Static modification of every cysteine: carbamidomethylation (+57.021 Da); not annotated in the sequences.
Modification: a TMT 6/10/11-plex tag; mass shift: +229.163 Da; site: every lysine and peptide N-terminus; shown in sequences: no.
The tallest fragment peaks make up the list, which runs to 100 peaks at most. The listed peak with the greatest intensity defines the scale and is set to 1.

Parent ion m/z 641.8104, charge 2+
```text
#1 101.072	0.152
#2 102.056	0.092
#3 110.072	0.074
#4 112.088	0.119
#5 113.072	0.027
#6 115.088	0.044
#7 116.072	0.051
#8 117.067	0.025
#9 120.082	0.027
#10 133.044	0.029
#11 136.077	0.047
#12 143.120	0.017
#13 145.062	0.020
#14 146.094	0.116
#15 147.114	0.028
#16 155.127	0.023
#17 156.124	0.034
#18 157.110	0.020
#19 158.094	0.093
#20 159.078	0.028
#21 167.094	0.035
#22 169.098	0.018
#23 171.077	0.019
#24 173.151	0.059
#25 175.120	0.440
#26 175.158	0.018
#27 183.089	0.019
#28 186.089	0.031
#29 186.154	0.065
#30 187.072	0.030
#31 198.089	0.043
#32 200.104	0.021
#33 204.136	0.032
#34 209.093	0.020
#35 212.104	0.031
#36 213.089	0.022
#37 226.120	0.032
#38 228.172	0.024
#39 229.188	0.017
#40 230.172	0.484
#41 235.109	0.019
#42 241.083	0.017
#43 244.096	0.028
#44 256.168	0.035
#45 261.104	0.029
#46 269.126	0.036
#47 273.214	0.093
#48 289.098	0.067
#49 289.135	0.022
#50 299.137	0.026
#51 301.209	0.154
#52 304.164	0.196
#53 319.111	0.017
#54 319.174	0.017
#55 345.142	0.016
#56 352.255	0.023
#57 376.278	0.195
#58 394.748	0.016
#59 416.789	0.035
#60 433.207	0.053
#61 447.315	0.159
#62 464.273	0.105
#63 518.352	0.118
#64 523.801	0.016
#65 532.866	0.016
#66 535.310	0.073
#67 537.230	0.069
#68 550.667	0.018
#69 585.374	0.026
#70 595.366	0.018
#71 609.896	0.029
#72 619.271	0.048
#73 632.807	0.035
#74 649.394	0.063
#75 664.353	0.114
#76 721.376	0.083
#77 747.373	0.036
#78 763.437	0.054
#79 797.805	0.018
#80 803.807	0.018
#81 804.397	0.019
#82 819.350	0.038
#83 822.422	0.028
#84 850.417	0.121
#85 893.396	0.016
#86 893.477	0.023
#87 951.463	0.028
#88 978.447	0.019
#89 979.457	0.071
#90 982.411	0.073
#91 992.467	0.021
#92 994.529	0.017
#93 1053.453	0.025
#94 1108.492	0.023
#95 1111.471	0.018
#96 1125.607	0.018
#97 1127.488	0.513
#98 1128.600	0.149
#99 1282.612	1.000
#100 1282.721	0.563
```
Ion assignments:
immonium E	102.056
immonium R-17	112.088
immonium Y	136.077
y1-18	157.110
y1-17	158.094
y1	175.120
tag ion	230.172
a1	273.214
b1	301.209
y2	304.164
y3	433.207
b2	464.273
b3	535.310
y5	619.271
parent-18(2+)	632.807
b4	664.353
b5	721.376
y7	819.350
a6	822.422
b6	850.417
a7	951.463
b7	979.457
y8	982.411
parent	1282.612
Shortlist: {"AYAEGEEER": 0.99}
Modifications: only the fixed ones; Elemental formula: C51[13C]4H84N13[15N]O21; Calculated mass: 1281.6040 Da; Cleavages seen: 8 of 8; Residues whose order the peaks leave open: none

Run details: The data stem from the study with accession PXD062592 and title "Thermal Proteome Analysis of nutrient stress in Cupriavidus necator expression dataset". The sample comes from Cupriavidus necator H16. Conditions of this sample: strain: H16; material: cells. enzyme=trypsin. Source instrument: Q Exactive. Charge deconvolution was applied to those fragments whose charge was readable.